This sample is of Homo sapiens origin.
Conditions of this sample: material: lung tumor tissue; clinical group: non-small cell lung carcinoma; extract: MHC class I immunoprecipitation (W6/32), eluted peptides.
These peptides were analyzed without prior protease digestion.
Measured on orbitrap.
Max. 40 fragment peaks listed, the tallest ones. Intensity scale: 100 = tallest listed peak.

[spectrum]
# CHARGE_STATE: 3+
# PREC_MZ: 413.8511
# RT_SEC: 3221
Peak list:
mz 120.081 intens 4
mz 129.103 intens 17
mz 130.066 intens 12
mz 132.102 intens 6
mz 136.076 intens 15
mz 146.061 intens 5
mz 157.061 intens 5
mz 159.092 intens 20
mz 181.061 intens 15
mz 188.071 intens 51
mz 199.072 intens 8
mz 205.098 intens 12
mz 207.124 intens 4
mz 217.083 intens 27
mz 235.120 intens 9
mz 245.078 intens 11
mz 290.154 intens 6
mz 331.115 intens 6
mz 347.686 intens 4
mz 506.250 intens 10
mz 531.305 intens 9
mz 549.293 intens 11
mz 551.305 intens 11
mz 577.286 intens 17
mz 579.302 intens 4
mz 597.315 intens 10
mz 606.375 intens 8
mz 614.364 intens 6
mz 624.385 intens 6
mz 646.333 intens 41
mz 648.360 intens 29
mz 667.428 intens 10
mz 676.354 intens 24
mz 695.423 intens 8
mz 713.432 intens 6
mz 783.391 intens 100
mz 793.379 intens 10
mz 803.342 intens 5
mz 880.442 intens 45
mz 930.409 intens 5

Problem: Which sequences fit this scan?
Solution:
* DEDPHDRAVW - almost certain, 99%

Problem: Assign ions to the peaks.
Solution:
imm(W)	159.092
y1	205.098
int. PH-CO	207.124
a2	217.083
int. PH	235.120
b2	245.078
int. PHDR	506.250
y4	531.305
int. PHDRA	577.286
y5	646.333
int. PHDRAV	676.354
y6	783.391
y7	880.442

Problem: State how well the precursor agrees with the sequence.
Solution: Using the theoretical m/z of 413.8511, one obtains an error of -0.1 ppm.

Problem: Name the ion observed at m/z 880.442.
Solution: m/z: 880.442 | Ion: y7 | Description: the last 7 residues (PHDRAVW), charge 1+

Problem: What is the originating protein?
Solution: U11/U12 small nuclear ribonucleoprotein 35 kDa protein (SNRNP35, Q16560), residues 23 to 32.